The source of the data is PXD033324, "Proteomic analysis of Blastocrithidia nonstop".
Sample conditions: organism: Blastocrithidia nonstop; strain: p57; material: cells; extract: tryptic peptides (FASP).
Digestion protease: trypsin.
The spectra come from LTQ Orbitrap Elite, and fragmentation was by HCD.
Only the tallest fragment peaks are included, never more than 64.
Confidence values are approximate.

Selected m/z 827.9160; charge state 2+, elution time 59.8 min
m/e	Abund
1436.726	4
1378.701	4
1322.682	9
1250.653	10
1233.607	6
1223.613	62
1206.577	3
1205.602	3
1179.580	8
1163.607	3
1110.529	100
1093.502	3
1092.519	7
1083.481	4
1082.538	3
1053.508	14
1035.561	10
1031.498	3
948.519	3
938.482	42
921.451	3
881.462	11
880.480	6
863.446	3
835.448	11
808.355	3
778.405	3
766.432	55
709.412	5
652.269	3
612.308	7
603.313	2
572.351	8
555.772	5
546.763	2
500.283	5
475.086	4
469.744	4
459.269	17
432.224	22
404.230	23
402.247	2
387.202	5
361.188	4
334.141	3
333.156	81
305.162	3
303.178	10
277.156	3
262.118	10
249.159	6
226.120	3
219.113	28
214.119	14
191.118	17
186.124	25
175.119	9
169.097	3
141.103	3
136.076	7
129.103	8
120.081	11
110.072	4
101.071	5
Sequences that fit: {"AFNVIGDGN[Deamidated]GHIGVGAR": "75%"}
Precursor neutral mass: 1653.817 Da
Fragment annotation: y12 (1110.529); b3 (333.156); y13 (1223.613); y8 (766.432); y10 (938.482); b2 (219.113); int NV-28 (186.124); a4 (404.230); b4 (432.224); y5 (459.269); a2 (191.118); int NV (214.119); y11 (1053.508); y9 (881.462); imm F (120.081); y3 (303.178); int FN (262.118); y14 (1322.682); y1 (175.119); y6 (572.351); y13^2 (612.308); y12-18 (1092.519); y7 (709.412); y12^2 (555.772); int FNV (361.188); b11 (1083.481); y15 (1436.726); imm H (110.072); y10^2 (469.744); y13-18 (1205.602); y13-17 (1206.577); y10-17 (921.451); y12-17 (1093.502); a3 (305.162); y4 (402.247); y12-18^2 (546.763)